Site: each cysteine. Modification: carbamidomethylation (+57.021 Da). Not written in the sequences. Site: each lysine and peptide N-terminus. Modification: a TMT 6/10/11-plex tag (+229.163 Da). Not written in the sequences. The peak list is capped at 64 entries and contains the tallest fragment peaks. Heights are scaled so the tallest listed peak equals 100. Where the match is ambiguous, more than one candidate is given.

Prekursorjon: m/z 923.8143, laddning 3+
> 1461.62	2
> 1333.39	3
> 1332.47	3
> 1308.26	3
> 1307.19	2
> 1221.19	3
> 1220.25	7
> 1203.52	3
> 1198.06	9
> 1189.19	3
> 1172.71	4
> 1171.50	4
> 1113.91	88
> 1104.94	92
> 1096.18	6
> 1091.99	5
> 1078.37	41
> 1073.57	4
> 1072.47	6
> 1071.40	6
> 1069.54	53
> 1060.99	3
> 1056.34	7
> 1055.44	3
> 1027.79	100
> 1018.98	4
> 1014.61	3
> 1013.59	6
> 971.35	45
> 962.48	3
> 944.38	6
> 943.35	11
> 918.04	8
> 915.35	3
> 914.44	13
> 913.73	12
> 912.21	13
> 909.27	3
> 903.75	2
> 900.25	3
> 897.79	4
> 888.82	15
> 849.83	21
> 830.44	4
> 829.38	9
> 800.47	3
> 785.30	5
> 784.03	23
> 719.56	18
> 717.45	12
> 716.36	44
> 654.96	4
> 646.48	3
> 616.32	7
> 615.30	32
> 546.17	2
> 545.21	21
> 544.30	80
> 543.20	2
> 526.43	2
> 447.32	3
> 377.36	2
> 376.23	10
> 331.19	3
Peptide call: TPSGNVWVTHEEMENLTAPAK
Match probability: 99%
Not ruled out: none
Modifications: only the fixed ones | Calculated monoisotopic mass: 2768.4209 Da | Matched intensity: 79% | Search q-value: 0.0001 | Neutral mass: 2768.421 Da
Peak labels: 376.23: y1, 447.32: y2, 544.30: y3, 615.30: y4, 716.36: y5, 829.38: y6, 1072.47: y8, 1203.52: y9, 1332.47: y10, 1461.62: y11, 1220.25: y20²⁺, 331.19: b1, 785.30: b6, 654.96: b10²⁺, 719.56: b11²⁺, 784.03: b12²⁺, 849.83: b13²⁺, 913.73: b14²⁺, 1027.79: b16²⁺, 1078.37: b17²⁺, 1113.91: b18²⁺, 1198.06: b20²⁺, 943.35: y7 or a7, 971.35: b7 or b15²⁺, 1104.94: b18-H2O²⁺ or b18-NH3²⁺, 918.04: p-H2O³⁺, 377.36: y1 M+1, 545.21: y3 M+1, 616.32: y4 M+1, 717.45: y5 M+1, 830.44: y6 M+1, 1073.57: y8 M+1, 1333.39: y10 M+1

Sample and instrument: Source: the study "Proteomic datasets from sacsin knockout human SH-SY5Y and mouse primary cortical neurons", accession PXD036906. organism=Mus musculus. Protease used: trypsin. Fragmentation by CID. The fragment scans are low resolution (about ±0.5 m/z).